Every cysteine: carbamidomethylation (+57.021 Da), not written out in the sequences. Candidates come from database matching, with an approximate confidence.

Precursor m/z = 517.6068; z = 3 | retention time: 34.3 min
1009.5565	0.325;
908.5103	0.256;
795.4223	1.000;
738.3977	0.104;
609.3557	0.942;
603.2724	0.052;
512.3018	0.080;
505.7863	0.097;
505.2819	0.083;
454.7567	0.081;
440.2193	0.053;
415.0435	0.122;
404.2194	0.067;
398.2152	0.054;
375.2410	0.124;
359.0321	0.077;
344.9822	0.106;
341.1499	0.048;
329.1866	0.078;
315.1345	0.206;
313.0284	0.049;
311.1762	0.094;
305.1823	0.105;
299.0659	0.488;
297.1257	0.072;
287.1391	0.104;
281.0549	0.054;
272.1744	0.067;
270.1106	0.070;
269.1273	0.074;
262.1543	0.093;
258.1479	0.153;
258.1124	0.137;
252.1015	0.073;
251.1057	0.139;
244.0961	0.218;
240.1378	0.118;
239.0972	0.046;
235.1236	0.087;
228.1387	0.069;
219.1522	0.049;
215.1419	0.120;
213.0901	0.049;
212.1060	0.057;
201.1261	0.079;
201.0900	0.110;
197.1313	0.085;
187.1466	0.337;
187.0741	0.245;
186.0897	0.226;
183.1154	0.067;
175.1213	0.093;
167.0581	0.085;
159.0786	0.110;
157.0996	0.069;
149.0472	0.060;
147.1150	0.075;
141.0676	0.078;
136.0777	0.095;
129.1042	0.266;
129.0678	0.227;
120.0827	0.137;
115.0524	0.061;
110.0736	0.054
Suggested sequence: AGGEAGVTLGQ[+0.9840]PHLSR
ID confidence: 99%
Also possible: none
Mass error: +8.8 ppm | Measured neutral mass: 1549.799 Da
Fragment assignments:
110.0736	immonium H
115.0524	int GG
129.0678	b2+
129.1042	int GV-CO
157.0996	int GV
159.0786	int GE-CO
175.1213	y1+
183.1154	int VT-H2O
186.0897	b3+
187.0741	int GE
187.1466	int TL-CO
197.1313	int TL-H2O
201.0900	int EA
201.1261	int VT
215.1419	int TL
228.1387	int AGV
235.1236	int PH
240.1378	int GVT-H2O
244.0961	int GGE
258.1124	int GEA
258.1479	int GVT
262.1543	y2+
287.1391	a4+
297.1257	b4-H2O+
305.1823	y5++
315.1345	b4+
329.1866	int AGVT
375.2410	y3+
398.2152	y7++
454.7567	y8++
505.2819	y9++
505.7863	y9++ isotope
512.3018	y4+
609.3557	y5+
738.3977	y6+
795.4223	y7+
908.5103	y8+
1009.5565	y9+

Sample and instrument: The sample is from Homo sapiens. Proteolysis: trypsin. For these spectra the fragmentation method was HCD.